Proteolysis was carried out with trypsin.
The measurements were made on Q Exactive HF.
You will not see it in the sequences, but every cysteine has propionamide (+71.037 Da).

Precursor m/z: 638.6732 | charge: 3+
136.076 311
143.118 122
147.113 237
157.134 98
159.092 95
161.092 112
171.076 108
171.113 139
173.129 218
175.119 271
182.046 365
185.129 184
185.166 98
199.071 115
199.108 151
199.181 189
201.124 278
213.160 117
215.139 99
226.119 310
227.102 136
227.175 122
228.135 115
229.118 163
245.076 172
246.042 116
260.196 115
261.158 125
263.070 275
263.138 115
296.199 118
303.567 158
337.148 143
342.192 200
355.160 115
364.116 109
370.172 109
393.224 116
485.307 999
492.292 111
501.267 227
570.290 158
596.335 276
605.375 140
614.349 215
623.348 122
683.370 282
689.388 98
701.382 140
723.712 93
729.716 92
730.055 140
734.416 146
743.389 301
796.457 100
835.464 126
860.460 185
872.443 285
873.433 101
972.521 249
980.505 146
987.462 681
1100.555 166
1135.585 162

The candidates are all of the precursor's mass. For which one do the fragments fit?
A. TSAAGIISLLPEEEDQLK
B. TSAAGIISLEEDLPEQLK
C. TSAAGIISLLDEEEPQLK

Candidate C, TSAAGIISLLDEEEPQLK. Match counts for b and y ions: 7 for A, 6 for B and 10 for C.

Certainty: almost certain
Marked peaks: y1 147.113, a2 161.092, b2-18 171.076, y2 260.196, internal-EPQ-18 337.148, internal-EPQ 355.160, b5-18 370.172, y4 485.307, b6 501.267, b7-18 596.335, b7 614.349, b8-18 683.370, b8 701.382, y6 743.389, b9-18 796.457, y7 872.443, y8 987.462, y9 1100.555